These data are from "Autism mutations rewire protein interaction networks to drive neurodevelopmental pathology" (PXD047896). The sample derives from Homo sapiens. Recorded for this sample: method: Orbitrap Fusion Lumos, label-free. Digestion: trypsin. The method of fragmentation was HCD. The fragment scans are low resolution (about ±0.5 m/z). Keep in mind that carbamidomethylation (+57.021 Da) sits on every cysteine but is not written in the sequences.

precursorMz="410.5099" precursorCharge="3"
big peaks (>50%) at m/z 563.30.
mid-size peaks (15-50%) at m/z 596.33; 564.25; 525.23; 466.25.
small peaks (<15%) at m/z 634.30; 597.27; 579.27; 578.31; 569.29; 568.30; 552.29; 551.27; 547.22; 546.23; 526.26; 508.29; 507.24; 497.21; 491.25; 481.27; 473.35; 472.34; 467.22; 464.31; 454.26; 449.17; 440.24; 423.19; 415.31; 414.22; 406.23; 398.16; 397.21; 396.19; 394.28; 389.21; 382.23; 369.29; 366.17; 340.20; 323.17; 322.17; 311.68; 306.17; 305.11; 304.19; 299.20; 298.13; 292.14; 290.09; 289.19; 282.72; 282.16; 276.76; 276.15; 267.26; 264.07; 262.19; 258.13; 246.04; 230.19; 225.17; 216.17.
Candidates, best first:
1. DSHGQAAPCMR | 0.99
Modifications: only the fixed ones | Elemental formula: C47H76N18O17S2 | Theoretical neutral mass: 1228.5077 Da | Bonds covered: 7 of 10 | Protein match: Protein FAM117B (FAM117B, Q6P1L5) | Location: 236-246 | Precursor neutral mass: 1228.508 Da | Order not fixed by the main ion series: D1-H3, M10-R11
Peak labels: {"282.16": "y4^2+", "306.17": "y2", "322.17": "b3-H2O", "340.20": "b3", "397.21": "b4", "398.16": "b4 13C", "466.25": "y3", "467.22": "y3 13C", "525.23": "b5", "526.26": "b5 13C", "546.23": "y4-NH3", "547.22": "y4-NH3 13C", "563.30": "y4", "564.25": "y4 13C", "596.33": "b6", "597.27": "b6 13C", "634.30": "y5"}